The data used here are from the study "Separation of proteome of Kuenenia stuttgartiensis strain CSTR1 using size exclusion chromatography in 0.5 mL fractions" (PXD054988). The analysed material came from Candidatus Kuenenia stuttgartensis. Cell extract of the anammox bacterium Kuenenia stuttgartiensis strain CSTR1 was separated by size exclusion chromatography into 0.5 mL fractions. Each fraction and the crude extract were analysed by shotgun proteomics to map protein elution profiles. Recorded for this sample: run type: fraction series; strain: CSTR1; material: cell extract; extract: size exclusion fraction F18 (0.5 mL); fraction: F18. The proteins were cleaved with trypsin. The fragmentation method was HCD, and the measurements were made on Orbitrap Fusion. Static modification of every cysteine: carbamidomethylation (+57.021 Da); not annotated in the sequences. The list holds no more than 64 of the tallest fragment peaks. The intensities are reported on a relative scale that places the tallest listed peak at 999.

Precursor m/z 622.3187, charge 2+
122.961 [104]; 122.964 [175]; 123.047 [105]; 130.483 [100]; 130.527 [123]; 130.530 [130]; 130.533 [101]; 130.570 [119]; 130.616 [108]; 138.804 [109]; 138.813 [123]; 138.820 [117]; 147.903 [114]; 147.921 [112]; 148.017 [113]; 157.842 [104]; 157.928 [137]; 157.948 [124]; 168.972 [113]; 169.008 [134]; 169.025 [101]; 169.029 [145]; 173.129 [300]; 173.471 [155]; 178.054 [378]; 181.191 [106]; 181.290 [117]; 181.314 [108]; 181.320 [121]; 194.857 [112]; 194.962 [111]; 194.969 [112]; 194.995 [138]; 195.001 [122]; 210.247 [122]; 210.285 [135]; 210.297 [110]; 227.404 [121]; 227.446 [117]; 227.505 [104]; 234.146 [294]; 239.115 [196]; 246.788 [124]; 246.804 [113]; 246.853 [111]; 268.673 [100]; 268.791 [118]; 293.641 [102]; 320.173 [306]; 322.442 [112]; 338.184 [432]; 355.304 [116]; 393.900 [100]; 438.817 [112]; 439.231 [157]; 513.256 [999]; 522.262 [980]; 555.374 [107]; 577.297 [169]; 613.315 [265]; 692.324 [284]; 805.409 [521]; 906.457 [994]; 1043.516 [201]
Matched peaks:
- 234.146: y2
- 577.297: y5
- 692.324: y6
- 805.409: y7
- 906.457: y8
- 1043.516: y9
- 522.262: y9++
- 338.184: b3
- 439.231: b4
- 513.256: y9-H2O++
- 320.173: b3-H2O
- 173.129: a2
- 613.315: parent-H2O++
- 239.115: HT internal
Candidate: SIHTIDNTQSK
Reliability: 99%
Other contenders: -
Formula: C51H86N16O20 | Calculated mass: 1242.6204 Da | Intensity explained: 50% | Bonds covered: 6 of 10 | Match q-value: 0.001 | From protein: Putative dTDP-glucose 4,6-dehydratase (spcE, Q1Q652) | Location: 283-293 | Protein's organism: Kuenenia stuttgartiensis